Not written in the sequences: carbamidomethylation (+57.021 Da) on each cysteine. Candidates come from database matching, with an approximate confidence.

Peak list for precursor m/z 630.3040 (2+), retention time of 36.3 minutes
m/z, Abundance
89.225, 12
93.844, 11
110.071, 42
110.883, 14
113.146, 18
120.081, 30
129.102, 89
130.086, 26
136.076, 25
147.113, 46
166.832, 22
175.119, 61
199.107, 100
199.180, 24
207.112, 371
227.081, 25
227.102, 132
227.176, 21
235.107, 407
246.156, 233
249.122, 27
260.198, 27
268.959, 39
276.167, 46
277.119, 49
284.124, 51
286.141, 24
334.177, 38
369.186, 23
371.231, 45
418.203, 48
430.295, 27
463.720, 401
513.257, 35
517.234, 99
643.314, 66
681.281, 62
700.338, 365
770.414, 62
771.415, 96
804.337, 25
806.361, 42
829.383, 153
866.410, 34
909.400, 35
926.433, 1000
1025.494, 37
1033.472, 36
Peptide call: SFVPEGPQGDAR
Confidence: confident
Chemical formula: C54H82N16O19 | Monoisotopic mass: 1258.5942 Da | Precursor error: -0.6 ppm | Matched intensity: 76% | Cleavages seen: 8 of 11 | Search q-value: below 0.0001 | Taxon: Toxoplasma gondii | Measured neutral mass: 1258.593 Da | Order not shown by the fragments: S1-F2, P7-Q8, G9-D10
Fragment annotation: [(120.081, "F immonium"), (175.119, "y1"), (199.107, "internal-PE-CO"), (207.112, "a2"), (227.102, "internal-PE"), (235.107, "b2"), (246.156, "y2"), (284.124, "internal-PEG"), (334.177, "b3"), (418.203, "y4"), (463.720, "y9(2+)"), (513.257, "y10(2+)"), (643.314, "y6"), (700.338, "y7"), (829.383, "y8"), (909.400, "y9-NH3"), (926.433, "y9"), (1025.494, "y10")]

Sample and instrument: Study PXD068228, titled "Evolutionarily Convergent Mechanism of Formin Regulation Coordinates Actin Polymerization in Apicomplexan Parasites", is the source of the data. Sample species: Toxoplasma gondii ME49. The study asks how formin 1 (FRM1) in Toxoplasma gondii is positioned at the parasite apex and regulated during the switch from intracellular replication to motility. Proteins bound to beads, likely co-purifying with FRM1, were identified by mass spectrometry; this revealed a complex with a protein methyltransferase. The enzyme used for digestion was trypsin. Spectrometer: Orbitrap Eclipse.